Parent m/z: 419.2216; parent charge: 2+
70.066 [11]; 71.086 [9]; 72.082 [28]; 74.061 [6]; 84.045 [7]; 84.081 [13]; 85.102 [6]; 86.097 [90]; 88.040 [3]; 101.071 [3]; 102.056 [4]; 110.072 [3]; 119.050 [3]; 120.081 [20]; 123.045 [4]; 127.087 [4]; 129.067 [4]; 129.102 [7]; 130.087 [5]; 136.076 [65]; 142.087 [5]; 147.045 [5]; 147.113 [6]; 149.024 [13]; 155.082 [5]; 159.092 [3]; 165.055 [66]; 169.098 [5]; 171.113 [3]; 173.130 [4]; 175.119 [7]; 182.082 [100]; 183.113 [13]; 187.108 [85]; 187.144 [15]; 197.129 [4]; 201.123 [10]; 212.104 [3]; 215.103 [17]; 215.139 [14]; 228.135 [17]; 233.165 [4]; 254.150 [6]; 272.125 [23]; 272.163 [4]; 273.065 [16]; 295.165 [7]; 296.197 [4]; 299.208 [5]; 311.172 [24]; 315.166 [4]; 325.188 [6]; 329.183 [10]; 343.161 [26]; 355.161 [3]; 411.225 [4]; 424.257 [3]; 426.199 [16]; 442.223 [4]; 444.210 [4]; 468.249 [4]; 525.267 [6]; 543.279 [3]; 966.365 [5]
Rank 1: DVGAVTLY
How sure: very strong
Chemical formula: C38H60N8O13
Theoretical neutral mass: 836.4280 Da
Precursor error: +0.8 ppm
Matched intensity: 65%
Bonds covered: 5 of 7
From protein: APP protein (app, Q50JB7)
Position in protein: 116-123
Taxon: Sordaria macrospora
Peptide ends: one end was not made by the enzyme
Peak assignments: y1 at 182.082, imm L/I at 86.097, a2 at 187.108, imm Y at 136.076, imm V at 72.082, b4 at 343.161, b3 at 272.125, b2 at 215.103, int(VGA) at 228.135, int(TL-CO) at 187.144, int(TL) at 215.139, int(VT-H2O) at 183.113, int(GAVT) at 329.183, int(VT) at 201.123, y2 at 295.165, int(AVT-H2O) at 254.150, b6-H2O at 525.267, imm T at 74.061, a4 at 315.166, int(TL-H2O) at 197.129, int(VT-CO) at 173.130, int(GA) at 129.067, int(AVT) at 272.163, a1 at 88.040, int(GA-CO) at 101.071, int(AV) at 171.113, b6 at 543.279

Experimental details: Species sampled: Sordaria macrospora. Digestion enzyme: trypsin. Instrument for these spectra: Q Exactive HF. Charge deconvolution was applied to those fragments whose charge was readable.